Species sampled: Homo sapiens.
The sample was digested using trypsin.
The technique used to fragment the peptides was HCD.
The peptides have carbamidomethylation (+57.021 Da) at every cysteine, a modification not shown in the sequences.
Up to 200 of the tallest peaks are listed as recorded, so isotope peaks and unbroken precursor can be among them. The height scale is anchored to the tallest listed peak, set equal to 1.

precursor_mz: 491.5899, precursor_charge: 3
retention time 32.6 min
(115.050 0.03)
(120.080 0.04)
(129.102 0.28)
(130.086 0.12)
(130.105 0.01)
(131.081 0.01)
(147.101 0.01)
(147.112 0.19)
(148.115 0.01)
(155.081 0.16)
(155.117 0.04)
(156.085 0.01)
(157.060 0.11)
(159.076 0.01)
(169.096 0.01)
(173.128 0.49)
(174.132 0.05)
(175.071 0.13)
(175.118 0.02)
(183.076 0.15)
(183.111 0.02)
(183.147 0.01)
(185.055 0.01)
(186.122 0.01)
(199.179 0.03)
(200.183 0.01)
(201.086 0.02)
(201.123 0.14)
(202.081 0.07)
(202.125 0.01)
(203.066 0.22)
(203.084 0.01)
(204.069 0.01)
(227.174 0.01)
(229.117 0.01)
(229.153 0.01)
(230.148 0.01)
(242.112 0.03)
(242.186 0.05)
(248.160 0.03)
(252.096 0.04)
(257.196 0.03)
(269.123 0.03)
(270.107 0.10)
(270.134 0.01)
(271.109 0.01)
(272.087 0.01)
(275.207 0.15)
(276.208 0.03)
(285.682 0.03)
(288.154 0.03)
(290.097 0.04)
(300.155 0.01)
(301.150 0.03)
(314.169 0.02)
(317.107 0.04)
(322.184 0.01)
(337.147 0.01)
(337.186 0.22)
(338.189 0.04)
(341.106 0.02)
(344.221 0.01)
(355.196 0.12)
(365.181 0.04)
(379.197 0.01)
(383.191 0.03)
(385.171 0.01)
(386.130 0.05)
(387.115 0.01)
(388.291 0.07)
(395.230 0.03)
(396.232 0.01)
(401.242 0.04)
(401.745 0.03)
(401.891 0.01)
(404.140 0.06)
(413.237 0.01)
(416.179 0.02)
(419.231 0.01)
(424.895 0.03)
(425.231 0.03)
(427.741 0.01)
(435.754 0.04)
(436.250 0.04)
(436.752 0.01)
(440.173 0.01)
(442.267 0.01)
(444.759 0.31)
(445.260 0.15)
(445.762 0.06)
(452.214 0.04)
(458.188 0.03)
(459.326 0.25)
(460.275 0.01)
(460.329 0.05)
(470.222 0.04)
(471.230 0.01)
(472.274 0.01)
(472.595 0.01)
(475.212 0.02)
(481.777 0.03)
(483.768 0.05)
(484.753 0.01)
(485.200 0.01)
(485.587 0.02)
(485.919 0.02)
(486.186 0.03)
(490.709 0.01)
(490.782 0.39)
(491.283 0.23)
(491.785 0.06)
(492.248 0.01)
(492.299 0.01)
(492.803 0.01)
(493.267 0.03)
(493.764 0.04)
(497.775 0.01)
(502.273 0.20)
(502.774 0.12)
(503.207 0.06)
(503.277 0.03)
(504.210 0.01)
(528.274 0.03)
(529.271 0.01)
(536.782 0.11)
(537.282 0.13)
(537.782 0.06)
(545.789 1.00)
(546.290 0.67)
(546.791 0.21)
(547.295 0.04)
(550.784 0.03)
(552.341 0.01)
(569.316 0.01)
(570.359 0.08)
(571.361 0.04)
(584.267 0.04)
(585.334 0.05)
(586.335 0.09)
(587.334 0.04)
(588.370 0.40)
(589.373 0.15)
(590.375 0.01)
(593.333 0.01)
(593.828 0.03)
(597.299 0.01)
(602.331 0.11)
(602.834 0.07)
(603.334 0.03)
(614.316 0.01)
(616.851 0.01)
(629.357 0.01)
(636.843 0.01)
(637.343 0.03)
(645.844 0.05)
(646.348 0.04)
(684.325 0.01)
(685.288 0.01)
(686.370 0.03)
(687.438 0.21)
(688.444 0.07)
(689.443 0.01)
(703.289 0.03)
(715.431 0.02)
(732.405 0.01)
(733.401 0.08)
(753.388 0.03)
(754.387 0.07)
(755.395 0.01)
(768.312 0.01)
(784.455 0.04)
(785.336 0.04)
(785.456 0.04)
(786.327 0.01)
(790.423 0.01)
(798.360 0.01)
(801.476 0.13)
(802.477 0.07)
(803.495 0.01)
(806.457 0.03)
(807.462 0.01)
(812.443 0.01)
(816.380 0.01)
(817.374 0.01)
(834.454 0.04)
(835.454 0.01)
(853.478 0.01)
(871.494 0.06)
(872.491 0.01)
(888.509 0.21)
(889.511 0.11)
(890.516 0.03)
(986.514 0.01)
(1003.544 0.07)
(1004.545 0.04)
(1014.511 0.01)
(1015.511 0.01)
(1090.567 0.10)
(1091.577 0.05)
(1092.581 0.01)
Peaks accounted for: y1 = 147.11; y2 = 275.21; y3 = 388.29; y4 = 459.33; y5 = 588.37; y6 = 687.44; y6(2+) = 344.22; y7 = 801.48; y7(2+) = 401.24; y8 = 888.51; y8(2+) = 444.76; y9 = 1003.54; y9(2+) = 502.27; y10 = 1090.57; y10(2+) = 545.79; y11(2+) = 602.33; y11(3+) = 401.89; y12(2+) = 645.84; b2 = 183.08; b3 = 270.11; b4 = 383.19; b5 = 470.22; b8 = 786.33; y1-18 = 129.10; y1-17 = 130.09; y2-18 = 257.20; y5-18 = 570.36; y5-18(2+) = 285.68; y7-17 = 784.46; y8-17 = 871.49; y8-18(2+) = 435.75; y8-17(2+) = 436.25; y9-17 = 986.51; y9-18(2+) = 493.27; y9-17(2+) = 493.76; y10-18(2+) = 536.78; y12-18(2+) = 636.84; b3-18 = 252.10; b4-18 = 365.18; b5-18 = 452.21; b8-18 = 768.31; a2 = 155.08; a3 = 242.11; a4 = 355.20; precursor-18(3+) = 485.59; precursor-17(3+) = 485.92; internal-AS-28 = 131.08; internal-AS = 159.08; internal-SL-28 = 173.13; internal-SD-28 = 175.07; internal-SL-18 = 183.11; internal-SD-18 = 185.06; internal-EA = 201.09; internal-SL = 201.12; internal-SN = 202.08; internal-SD = 203.07; internal-VE = 229.12; internal-LK = 242.19; internal-SDS-18 = 272.09; internal-SLS = 288.15; internal-SDS = 290.10; internal-VEA = 300.16; internal-SNV = 301.15; internal-EAL = 314.17; internal-DSN = 317.11; internal-SDSN = 404.14; internal-VEAL = 413.24; internal-DSNV = 416.18; internal-EALK = 442.27; y1-18 isotope = 130.11; y1 isotope = 148.12; a2 isotope = 156.09; internal-SL-28 isotope = 174.13; internal-SL isotope = 202.13; internal-SN isotope = 203.08; internal-SD isotope = 204.07; b3 isotope = 271.11; y2 isotope = 276.21; y7(2+) isotope = 401.75; y8-17(2+) isotope = 436.75; y8(2+) isotope = 445.26; y8(2+) 2nd isotope = 445.76; y4 isotope = 460.33; b5 isotope = 471.23; y9(2+) isotope = 502.77; y9(2+) 2nd isotope = 503.28; y10-18(2+) isotope = 537.28; y10-18(2+) 2nd isotope = 537.78; y10(2+) isotope = 546.29; y10(2+) 2nd isotope = 546.79; y10(2+) 3rd isotope = 547.30; y5-18 isotope = 571.36; y5 isotope = 589.37; y5 2nd isotope = 590.38; y11(2+) isotope = 602.83; y11(2+) 2nd isotope = 603.33; y12(2+) isotope = 646.35; y6 isotope = 688.44; y6 2nd isotope = 689.44; y7-17 isotope = 785.46; y7 isotope = 802.48; y8-17 isotope = 872.49; y8 isotope = 889.51; y8 2nd isotope = 890.52; y9 isotope = 1004.55; y10 isotope = 1091.58; y10 2nd isotope = 1092.58
Best candidate: (pyro)-QASLSDSNVEALKK
Estimated confidence: very strong, 99%
Chemical formula: C62H105N17O24
Intensity explained: 76%
Protein match: Acetyl-coenzyme A thioesterase (ACOT12, Q8WYK0)
Taxon: Homo sapiens
Neutral mass: 1471.748 Da
Stretches of unproven order: Q1-A2